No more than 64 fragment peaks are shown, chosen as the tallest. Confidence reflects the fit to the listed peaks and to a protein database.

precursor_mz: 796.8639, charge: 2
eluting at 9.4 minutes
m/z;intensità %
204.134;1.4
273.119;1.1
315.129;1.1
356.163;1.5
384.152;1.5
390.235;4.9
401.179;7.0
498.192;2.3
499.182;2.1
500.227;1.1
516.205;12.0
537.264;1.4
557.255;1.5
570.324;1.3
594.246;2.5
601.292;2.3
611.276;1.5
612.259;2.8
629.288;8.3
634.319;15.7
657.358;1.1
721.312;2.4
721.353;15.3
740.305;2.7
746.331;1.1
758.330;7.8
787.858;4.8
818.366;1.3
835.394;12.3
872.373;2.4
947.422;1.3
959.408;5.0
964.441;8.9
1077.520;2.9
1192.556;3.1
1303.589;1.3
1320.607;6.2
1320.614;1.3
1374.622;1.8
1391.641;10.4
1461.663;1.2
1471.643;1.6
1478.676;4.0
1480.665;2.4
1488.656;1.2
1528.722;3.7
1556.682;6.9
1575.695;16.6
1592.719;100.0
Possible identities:
#1 NSAQDLENSPM[Oxidation]SVGK [0.99]
Elemental formula: C63H105N19O27S
Calculated mass: 1591.7148 Da
Precursor error: -1.0 ppm
Explained intensity: 85%
Bond coverage: 12 of 14
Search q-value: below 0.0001
Measured neutral mass: 1591.713 Da
Fragment annotation: y2 204.134; y4 390.235; y5 537.264; y6 634.319; y7 721.353; y8 835.394; y9 964.441; y10 1077.520; y11 1192.556; y12 1320.607; y13 1391.641; y14 1478.676; b3 273.119; b4 401.179; b5 516.205; b6 629.288; b7 758.330; b8 872.373; b9 959.408; y6-CH4SO 570.324; y7-CH4SO 657.358; y8-NH3 818.366; y9-NH3 947.422; y12-NH3 1303.589; y13-NH3 1374.622; y14-NH3 1461.663; b4-NH3 384.152; b5-H2O 498.192; b5-NH3 499.182; b6-H2O 611.276; b6-NH3 612.259; a6 601.292; prec-H2O^2 787.858; prec 1592.719; internal AQD 315.129

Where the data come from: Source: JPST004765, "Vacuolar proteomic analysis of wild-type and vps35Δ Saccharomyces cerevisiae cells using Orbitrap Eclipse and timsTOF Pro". Sampled organism(s): Saccharomyces cerevisiae. Experimental condition: strain: BY4741; material: isolated vacuoles; genotype: wild type; time: stationary phase. The protein sample was treated with trypsin for digestion.